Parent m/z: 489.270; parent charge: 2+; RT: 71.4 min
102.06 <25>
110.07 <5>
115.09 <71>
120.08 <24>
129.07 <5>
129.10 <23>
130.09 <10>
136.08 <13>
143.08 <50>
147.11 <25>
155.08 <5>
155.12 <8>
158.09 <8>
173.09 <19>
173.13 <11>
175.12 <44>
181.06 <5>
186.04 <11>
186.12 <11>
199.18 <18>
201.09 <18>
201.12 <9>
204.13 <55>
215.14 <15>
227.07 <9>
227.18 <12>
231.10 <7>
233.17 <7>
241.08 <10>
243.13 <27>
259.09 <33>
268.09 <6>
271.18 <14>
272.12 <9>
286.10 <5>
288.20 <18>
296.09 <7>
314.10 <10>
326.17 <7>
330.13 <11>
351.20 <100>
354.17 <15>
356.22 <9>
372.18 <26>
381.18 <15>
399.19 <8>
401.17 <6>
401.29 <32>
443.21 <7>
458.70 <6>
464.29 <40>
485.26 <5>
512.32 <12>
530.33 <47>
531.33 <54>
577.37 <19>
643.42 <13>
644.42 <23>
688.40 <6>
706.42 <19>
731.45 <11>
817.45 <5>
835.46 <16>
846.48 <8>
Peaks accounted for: y1 (147.11) | y2 (204.13) | y3 (351.20) | y4 (464.29) | y5 (577.37) | y6 (706.42) | y7 (835.46) | b2 (143.08) | b3 (272.12) | b4 (401.17) | y1-H2O (129.10) | y1-NH3 (130.09) | y2-H2O (186.12) | y6-H2O (688.40) | y7-H2O (817.45) | a2 (115.09) | internal AEE (330.13) | internal EEI-H2O (354.17) | internal EII (356.22) | internal EEI (372.18) | internal AEEI (443.21) | internal EEII (485.26) | immonium E (102.06) | immonium F (120.08)
Proposed sequence: AAEEIIFGK
How sure: very strong, 99%
Chemical formula: C45H72N10O14; Share of listed intensity explained: 50%; Cleavages seen: 7 of 8; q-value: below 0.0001; Taxon: Fusobacterium nucleatum; Precursor neutral mass: 976.525 Da

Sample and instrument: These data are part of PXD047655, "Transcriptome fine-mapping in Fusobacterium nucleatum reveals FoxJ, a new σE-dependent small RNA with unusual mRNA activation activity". Origin (species): Fusobacterium nucleatum subsp. nucleatum ATCC 23726. Experimental condition: strain: ATCC 23726; material: cells; genome: NZ_CP028109.1. The digest was prepared with trypsin. Measured on Orbitrap Fusion (HCD).